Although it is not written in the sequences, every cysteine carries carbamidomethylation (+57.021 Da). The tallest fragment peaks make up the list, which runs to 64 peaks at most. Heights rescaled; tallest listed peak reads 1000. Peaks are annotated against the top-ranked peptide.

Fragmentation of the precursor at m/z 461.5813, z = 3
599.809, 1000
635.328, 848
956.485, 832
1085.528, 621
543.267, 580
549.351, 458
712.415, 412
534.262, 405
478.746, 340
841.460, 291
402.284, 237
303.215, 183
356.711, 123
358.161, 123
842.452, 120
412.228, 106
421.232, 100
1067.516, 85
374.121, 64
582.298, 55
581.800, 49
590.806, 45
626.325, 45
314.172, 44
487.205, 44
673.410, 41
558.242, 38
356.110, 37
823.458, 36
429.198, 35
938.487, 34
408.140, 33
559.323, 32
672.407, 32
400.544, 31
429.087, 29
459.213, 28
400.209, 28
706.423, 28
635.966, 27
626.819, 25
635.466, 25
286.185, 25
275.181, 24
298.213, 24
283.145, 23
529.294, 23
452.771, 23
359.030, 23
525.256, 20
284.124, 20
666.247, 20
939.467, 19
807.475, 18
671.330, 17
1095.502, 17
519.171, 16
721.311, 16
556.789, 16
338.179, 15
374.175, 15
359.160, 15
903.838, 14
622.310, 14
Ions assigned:
275.181,y4 2+
286.185,y2-NH3
298.213,b3
303.215,y2
314.172,int. ALE
356.110,int. EDE-H2O
356.711,y5 2+
358.161,int. LED
374.121,int. EDE
400.209,y9 3+
400.544,y9 3+ iso1
402.284,y3
408.140,int. DEY
412.228,y6-H2O 2+
421.232,y6 2+
429.198,int. ALED
478.746,y7 2+
487.205,int. LEDE
534.262,y8-H2O 2+
543.267,y8 2+
549.351,y4
590.806,y9-H2O 2+
599.809,y9 2+
626.325,y10-H2O 2+
626.819,y10-NH3 2+
635.328,y10 2+
671.330,b6
712.415,y5
841.460,y6
939.467,y7-NH3
956.485,y7
1067.516,y8-H2O
1085.528,y8
First choice: IALEDEYFVKR
Match confidence: 99%
Elemental formula: C64H99N15O19
Calculated monoisotopic mass: 1381.7242 Da
Share of listed intensity explained: 89%
Source protein: Citrate synthase (gltA, Q1D6L0)
Species: Myxococcus xanthus
Neutral mass: 1381.722 Da
Order not shown by the fragments: K10-R11

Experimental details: The sample was taken from Myxococcus xanthus DK 1622. The sample: strain: DK1622 background; material: cells. Proteins were cut into peptides with trypsin. Instrument = Orbitrap Exploris 480; fragmentation = HCD.